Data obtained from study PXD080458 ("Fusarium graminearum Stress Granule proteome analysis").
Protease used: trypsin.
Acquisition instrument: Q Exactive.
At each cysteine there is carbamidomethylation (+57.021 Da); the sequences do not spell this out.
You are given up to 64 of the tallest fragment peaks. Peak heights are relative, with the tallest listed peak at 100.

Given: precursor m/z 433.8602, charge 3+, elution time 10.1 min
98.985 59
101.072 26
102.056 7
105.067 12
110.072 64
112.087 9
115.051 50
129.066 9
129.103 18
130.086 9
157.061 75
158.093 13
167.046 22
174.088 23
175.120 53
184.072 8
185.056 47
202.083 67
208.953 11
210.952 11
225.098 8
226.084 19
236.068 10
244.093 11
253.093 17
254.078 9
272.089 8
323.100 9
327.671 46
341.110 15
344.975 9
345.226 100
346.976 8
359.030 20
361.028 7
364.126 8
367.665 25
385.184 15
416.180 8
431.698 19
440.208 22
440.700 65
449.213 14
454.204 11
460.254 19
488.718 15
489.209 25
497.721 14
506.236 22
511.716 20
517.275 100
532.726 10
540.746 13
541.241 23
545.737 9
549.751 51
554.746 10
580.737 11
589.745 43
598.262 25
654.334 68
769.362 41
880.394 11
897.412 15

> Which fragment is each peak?
y1 +R 175.120, y3 +GL 345.226, y4 +D 460.254, y5 +G 517.275, y6 +H 654.334, y6(2+) 327.671, y7 +D 769.362, y7(2+) 385.184, y8 +Q 897.412, y8(2+) 449.213, y9(2+) +N 506.236, y10(2+) +S 549.751, b2 +SN 202.083, y1-NH3 158.093, y8-NH3 880.394, y8-H2O(2+) 440.208, y8-NH3(2+) 440.700, y9-NH3(2+) 497.721, y10-H2O(2+) 540.746, y10-NH3(2+) 541.241, y11-NH3(2+) 598.262, b2-H2O 184.072, b2-NH3 185.056, b3-NH3 272.089, a2 174.088, internal DH-CO 225.098, internal QD 244.093, internal DH 253.093, Imm-Q 101.072, Imm-H 110.072, Imm-R-NH3 112.087

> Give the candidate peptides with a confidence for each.
SNSNQDHGDGLR [confident, 99%]